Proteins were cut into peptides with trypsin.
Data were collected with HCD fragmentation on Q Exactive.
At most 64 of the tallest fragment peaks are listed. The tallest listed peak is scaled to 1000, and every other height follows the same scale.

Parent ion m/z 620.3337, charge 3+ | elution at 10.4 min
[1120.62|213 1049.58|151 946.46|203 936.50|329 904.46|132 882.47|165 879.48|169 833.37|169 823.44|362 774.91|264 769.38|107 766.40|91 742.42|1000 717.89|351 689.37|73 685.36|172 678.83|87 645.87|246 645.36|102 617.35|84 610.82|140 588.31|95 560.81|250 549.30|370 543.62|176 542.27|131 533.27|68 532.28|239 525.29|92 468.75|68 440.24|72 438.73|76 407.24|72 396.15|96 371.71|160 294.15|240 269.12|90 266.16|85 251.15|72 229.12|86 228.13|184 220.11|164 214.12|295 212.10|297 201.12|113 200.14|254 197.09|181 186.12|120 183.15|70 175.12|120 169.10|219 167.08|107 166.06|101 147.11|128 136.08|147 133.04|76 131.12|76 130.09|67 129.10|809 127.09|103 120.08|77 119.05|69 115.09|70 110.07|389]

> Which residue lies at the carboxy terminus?
Arginine, R.

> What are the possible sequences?
VNPNGSGIALGHPLGATGAR
Posterior probability: 99%

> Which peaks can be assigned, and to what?
110.07 imm H
175.12 y1
186.12 a2
197.09 b2-NH3
212.10 internal NP
214.12 b2
269.12 internal PNG
371.71 y8++
440.24 y9++
468.75 y10++
525.29 y11++
532.28 y6
549.30 y18+++
560.81 y12++
617.35 y13++
645.36 y7
645.87 y14++
717.89 y16++
742.42 y8
766.40 y17-NH3++
774.91 y17++
823.44 y18++
879.48 y9
936.50 y10
1049.58 y11
1120.62 y12